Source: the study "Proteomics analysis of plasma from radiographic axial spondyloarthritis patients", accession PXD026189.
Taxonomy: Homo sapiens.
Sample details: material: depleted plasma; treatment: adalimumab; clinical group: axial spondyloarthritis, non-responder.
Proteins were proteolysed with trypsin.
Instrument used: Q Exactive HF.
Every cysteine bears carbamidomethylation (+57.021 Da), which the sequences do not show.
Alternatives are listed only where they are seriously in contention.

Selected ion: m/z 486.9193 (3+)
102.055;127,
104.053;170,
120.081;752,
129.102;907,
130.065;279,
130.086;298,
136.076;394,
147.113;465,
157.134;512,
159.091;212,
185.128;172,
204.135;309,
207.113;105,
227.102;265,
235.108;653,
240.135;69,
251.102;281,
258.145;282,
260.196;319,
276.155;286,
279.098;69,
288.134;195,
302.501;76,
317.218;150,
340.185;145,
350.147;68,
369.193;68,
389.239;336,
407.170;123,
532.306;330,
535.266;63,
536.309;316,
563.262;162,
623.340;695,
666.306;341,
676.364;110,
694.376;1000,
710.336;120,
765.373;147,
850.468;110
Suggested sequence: MKYWGVASFLQ[+0.9840]K
Match probability: 99%
Close rivals: none
Precursor error: -1.1 ppm | Explained intensity: 68% | Source protein: Retinol-binding protein 4 (RBP4, P02753) | Measured neutral mass: 1457.736 Da | Residues the ladder does not order: M1-W4
Ion assignments:
694.376,y6
129.102,y1-H2O
120.081,F immonium
623.340,y5
235.108,int SF
147.113,y1
136.076,Y immonium
666.306,b5
389.239,y3
536.309,y4
130.086,y1-NH3
276.155,y2
258.145,y2-H2O
159.091,W immonium
104.053,M immonium
765.373,b6
407.170,int YWG
850.468,y8
676.364,y6-H2O
207.113,int SF-CO
350.147,int YW
535.266,int KYWG